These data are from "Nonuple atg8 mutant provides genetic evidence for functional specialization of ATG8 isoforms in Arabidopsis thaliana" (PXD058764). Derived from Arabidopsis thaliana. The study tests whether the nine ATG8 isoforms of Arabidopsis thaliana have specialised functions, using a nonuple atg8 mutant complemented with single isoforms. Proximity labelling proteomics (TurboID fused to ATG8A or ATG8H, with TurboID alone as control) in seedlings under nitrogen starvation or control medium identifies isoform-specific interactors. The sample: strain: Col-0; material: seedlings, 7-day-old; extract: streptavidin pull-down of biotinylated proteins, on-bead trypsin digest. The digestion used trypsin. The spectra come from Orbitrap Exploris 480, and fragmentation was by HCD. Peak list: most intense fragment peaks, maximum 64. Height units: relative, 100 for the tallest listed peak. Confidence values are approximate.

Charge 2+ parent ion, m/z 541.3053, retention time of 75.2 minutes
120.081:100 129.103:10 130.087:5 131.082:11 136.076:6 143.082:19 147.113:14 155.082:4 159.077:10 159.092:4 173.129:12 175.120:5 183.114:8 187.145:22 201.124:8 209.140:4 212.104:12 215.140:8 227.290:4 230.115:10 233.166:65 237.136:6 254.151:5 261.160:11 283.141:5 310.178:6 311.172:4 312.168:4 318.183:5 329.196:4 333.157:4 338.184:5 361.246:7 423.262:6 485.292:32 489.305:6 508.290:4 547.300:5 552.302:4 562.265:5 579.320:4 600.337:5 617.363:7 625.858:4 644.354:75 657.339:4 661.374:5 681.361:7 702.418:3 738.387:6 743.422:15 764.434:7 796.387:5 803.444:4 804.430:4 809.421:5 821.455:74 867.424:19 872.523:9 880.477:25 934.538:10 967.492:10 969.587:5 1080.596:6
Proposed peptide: FLGFQQTLK
ID confidence: 99%
Not ruled out: none close
PTMs: none; Calculated mass: 1080.5968 Da; Precursor error: -0.7 ppm; Explained intensity: 49%; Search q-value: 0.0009; Precursor neutral mass: 1080.596 Da
Peak annotations: 120.081 is immonium F, 129.103 is y1-H2O, 130.087 is y1-NH3, 147.113 is y1, 187.145 is int TL-CO, 212.104 is int QT-H2O, 215.140 is int TL, 230.115 is int QT, 233.166 is a2, 261.160 is b2, 318.183 is b3, 333.157 is int GFQ, 361.246 is y3, 489.305 is y4, 600.337 is y5-NH3, 617.363 is y5, 764.434 is y6, 803.444 is y7-H2O, 804.430 is y7-NH3, 821.455 is y7, 934.538 is y8